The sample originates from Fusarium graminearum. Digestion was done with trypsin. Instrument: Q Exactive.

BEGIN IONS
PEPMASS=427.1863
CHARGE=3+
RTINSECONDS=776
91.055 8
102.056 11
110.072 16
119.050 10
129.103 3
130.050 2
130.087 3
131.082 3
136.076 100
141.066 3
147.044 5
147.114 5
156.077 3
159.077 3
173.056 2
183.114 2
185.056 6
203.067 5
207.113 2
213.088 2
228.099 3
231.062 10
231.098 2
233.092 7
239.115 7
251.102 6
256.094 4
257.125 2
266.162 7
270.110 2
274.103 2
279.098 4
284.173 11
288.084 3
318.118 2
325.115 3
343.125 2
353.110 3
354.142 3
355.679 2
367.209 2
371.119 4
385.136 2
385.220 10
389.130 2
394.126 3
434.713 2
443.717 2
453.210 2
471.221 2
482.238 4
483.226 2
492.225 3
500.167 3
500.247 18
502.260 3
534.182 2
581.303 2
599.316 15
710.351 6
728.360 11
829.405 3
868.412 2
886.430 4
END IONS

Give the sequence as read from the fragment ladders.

The precursor ion at m/z 427.1863 carries charge 3+, so its neutral mass is 1278.537 Da.

For the y series, read from the C-terminus and start from water plus a proton (19.018):
y1 147.114: +128.096 = K
y2 284.173: +137.059 = H
y3 385.220: +101.047 = T
y4 500.247: +115.027 = D
y5 599.316: +99.069 = V
y6 728.360: +129.044 = E
y7 829.405: +101.045 = T
y8 886.430: +57.025 = G
Remaining mass between the last y ion and MH+: 393.11 = a gap, left open

b series (read from the N-terminus; start 1.007, a proton):
b2 279.098: +278.091 = a gap that fits D + Y, or F + M, or M + M(+15.99) (order open)
b3 394.126: +115.028 = D

Result: <gap 278.091>DGTEVDTHK, incomplete where a mass is shown.

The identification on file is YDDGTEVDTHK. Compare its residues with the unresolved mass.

YD accounts for the 278.091 gap (calc. 278.090).
Peptide mass: 1278.536 Da (calculated).

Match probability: 99%
Explained peaks: {"E immonium": 102.06, "H immonium": 110.07, "y1-H2O": 129.10, "y1-NH3": 130.09, "int GT-CO": 131.08, "Y immonium": 136.08, "int GT-H2O": 141.07, "y1": 147.11, "int GT": 159.08, "int DG": 173.06, "int DD-CO": 203.07, "int TE-H2O": 213.09, "int DD": 231.06, "int TE": 231.10, "int TH": 239.12, "a2": 251.10, "int DGT-H2O": 256.09, "y2-H2O": 266.16, "int DGT": 274.10, "b2": 279.10, "y2": 284.17, "int DDG": 288.08, "int DTH": 354.14, "y6-H2O++": 355.68, "y3-H2O": 367.21, "y3": 385.22, "int DDGT": 389.13, "b3": 394.13, "y8-H2O++": 434.71, "y8++": 443.72, "int VDTH": 453.21, "y4-H2O": 482.24, "y4-NH3": 483.23, "y9-H2O++": 492.23, "y4": 500.25, "b5-H2O": 534.18, "y5-H2O": 581.30, "y5": 599.32, "y6-H2O": 710.35, "y6": 728.36, "y7": 829.41, "y8-H2O": 868.41, "y8": 886.43}